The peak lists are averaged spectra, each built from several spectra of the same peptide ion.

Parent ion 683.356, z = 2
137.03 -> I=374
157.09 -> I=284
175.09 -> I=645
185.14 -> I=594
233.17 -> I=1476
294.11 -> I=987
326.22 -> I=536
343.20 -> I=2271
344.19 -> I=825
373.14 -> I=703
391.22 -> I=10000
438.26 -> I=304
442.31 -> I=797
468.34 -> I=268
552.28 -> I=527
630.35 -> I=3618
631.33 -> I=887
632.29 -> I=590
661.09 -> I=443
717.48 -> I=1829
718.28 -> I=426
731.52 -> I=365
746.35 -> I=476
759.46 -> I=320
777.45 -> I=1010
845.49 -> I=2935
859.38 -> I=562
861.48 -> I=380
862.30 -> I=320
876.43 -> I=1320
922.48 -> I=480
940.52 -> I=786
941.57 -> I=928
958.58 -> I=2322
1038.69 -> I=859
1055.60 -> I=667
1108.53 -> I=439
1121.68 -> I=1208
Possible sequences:
  DEYLQNLVPFK [99%]
Protein: Translocation and assembly module subunit TamA (tamA, P0ADE4); Protein positions: 203-213; Taxon: Escherichia coli; Stretches of unproven order: D1-E2, N6-L7, F10-K11
Peak annotations:
- 294.11: y2
- 391.22: y3
- 717.48: y6
- 845.49: y7
- 958.58: y8
- 1121.68: y9
- 876.43: b7
- 373.14: y3-H2O
- 940.52: y8-H2O
- 941.57: y8-NH3
- 746.35: b6-NH3
- 859.38: b7-NH3
- 1055.60: b9-NH3
- 718.28: y6 isotope

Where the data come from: Taxon: Escherichia coli. The fragments were produced by HCD. The fragment scans are low resolution (about ±0.5 m/z).